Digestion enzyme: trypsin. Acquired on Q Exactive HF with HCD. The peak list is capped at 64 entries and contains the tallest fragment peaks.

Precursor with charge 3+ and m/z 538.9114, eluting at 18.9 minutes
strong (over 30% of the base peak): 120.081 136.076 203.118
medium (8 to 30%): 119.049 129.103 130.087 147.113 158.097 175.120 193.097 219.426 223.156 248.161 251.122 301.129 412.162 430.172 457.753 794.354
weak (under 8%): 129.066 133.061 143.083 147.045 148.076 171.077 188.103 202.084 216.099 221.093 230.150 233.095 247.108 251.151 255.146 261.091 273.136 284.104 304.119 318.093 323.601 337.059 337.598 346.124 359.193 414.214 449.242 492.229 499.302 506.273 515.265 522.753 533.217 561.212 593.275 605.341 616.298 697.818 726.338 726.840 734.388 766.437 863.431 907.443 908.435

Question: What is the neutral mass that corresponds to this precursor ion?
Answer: 1613.712 Da. Working: subtract the proton mass 1.00728 from the m/z, then multiply by 3.

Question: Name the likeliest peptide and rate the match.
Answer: FMEYHISNTDETK
Confidence in the match: 0.99
Runners-up: none

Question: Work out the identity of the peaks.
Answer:
- imm Y, 136.076
- imm F, 120.081
- y1-18, 129.103
- a2, 251.122
- y2, 248.161
- internal-EYH, 430.172
- y7, 794.354
- y1, 147.113
- y1-17, 130.087
- internal-EYH-18, 412.162
- internal-HI-28, 223.156
- internal-YH, 301.129
- y3-18, 359.193
- y8, 907.443
- internal-HI, 251.151
- internal-MEYH, 561.212
- internal-ME, 261.091
- internal-ME-28, 233.095
- internal-NT, 216.099
- y2-18, 230.150
- y4, 492.229
- internal-SN, 202.084
- internal-YH-28, 273.136
- y9(2+), 522.753
- internal-NT-28, 188.103
- internal-YHI, 414.214
- y5, 593.275
- internal-TDE, 346.124

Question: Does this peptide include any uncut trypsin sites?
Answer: Missed sites: 0.

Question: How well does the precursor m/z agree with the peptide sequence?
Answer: A theoretical m/z of 538.9083 puts the error at +5.7 ppm.